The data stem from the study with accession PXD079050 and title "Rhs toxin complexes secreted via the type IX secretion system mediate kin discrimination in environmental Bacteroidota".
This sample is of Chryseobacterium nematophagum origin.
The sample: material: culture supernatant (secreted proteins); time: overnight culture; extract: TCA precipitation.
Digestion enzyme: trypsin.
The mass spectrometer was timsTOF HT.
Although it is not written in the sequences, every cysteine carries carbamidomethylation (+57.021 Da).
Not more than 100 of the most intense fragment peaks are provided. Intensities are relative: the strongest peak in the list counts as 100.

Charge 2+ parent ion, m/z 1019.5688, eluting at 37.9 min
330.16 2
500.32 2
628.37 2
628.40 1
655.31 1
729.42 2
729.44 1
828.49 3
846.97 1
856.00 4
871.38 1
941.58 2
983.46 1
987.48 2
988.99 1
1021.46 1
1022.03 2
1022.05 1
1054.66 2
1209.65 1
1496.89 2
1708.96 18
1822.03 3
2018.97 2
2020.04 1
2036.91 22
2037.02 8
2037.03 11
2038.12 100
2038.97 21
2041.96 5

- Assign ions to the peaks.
  500.32  y4
628.37  y5
729.42  y6
828.49  y7
941.58  y8
1054.66  y9
1496.89  y13
1708.96  y15
1822.03  y16
330.16  b3
871.38  b8
2038.12  prec

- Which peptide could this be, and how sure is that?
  {"SEIPDQSNILIVTQPQKK": "99%"}

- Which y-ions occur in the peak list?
  y4, y5, y6, y7, y8, y9, y13, y15 and y16.

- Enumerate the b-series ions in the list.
  b3 and b8.